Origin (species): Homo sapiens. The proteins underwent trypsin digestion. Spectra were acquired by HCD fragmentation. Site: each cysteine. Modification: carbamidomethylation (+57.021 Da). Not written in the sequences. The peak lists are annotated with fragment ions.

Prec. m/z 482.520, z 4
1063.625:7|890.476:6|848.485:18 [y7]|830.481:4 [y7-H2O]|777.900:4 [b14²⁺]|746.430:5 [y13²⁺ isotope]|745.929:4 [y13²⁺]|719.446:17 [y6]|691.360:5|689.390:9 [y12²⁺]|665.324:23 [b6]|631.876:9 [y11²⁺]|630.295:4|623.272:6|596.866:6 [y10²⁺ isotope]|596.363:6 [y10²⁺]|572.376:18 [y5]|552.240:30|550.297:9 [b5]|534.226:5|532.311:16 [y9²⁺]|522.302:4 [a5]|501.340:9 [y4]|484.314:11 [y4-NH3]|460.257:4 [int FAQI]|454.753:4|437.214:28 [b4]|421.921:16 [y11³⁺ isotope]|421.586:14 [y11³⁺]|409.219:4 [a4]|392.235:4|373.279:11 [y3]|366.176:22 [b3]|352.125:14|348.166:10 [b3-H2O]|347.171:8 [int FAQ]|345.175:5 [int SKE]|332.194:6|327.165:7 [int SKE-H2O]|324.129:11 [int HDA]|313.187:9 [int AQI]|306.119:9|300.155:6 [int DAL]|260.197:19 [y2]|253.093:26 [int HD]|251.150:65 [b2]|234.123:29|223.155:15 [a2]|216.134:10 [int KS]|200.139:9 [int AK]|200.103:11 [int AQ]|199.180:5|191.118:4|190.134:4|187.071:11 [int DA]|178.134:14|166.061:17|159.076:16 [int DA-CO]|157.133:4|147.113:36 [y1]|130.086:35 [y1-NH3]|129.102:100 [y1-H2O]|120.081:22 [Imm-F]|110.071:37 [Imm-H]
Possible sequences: {"LHDALDAKSKEFAQIIK": "very strong"}
Mods: none; Molecular formula: C87H143N23O26; Theoretical neutral mass: 1926.0575 Da; Explained intensity: 81%; Bonds covered: 14 of 16; Protein's organism: Homo sapiens; Neutral mass: 1926.051 Da; Order taken from the database: L1-H2, S9-K10